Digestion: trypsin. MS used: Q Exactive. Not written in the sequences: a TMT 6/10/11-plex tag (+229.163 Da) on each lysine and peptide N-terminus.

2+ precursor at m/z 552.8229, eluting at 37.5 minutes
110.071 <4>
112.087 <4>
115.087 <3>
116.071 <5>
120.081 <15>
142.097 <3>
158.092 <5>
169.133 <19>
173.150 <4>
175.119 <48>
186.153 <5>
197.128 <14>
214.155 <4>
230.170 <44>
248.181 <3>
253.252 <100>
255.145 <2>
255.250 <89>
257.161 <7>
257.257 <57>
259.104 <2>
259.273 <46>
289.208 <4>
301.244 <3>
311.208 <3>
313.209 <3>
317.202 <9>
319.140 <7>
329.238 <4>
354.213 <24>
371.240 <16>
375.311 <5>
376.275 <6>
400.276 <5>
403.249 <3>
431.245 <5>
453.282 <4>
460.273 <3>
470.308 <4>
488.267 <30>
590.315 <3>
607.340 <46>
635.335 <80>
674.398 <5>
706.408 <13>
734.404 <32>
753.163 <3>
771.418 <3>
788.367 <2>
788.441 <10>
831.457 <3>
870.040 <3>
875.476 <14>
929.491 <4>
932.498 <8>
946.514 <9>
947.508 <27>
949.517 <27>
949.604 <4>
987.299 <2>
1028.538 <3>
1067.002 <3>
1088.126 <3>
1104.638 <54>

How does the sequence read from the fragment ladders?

The neutral mass calculated from the precursor m/z 552.8229 and charge 2+ is 1103.631 Da.

Take water plus a proton (19.018) as the start and read the y series from the C-terminus:
y1 175.119: +156.101 = R
y3 371.240: +196.121 = a gap (could be P + V, in either order)
y4 470.308: +99.068 = V
y6 674.398: +204.090 = a gap (could be F + G, in either order)
y7 788.441: +114.043 = N
Remainder from the last y ion to MH+: 316.20 = S with the terminal +229.16

The b ladder begins at 1.007 (a proton) and is read from the N-terminus:
b1 317.202: +316.195 = S with the terminal +229.16
b2 431.245: +114.043 = N
b3 488.267: +57.022 = G
b4 635.335: +147.068 = F
b5 734.404: +99.069 = V
b6 831.457: +97.053 = P
From the last b ion up to MH+ less water: 255.17 = a gap (could be R + V, in either order)

b 831.457 plus y 175.119 differs from the neutral mass plus two protons by 99.07 = V

For the matched peptide, SNGFVPVR, the calculated mass is 1103.629 Da.

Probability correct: 99%
Fragment matches: 112.087 [imm R-NH3], 120.081 [imm F], 158.092 [y1-NH3+], 175.119 [y1+], 230.170 [whole tag], 257.161 [y2-NH3+], 289.208 [a1+], 317.202 [b1+], 319.140 [int NGF], 354.213 [y3-NH3+], 371.240 [y3+], 403.249 [a2+], 431.245 [b2+], 453.282 [y4-NH3+], 460.273 [a3+], 470.308 [y4+], 488.267 [b3+], 607.340 [a4+], 635.335 [b4+], 674.398 [y6+], 706.408 [a5+], 734.404 [b5+], 771.418 [y7-NH3+], 788.441 [y7+], 831.457 [b6+], 1104.638 [precursor+]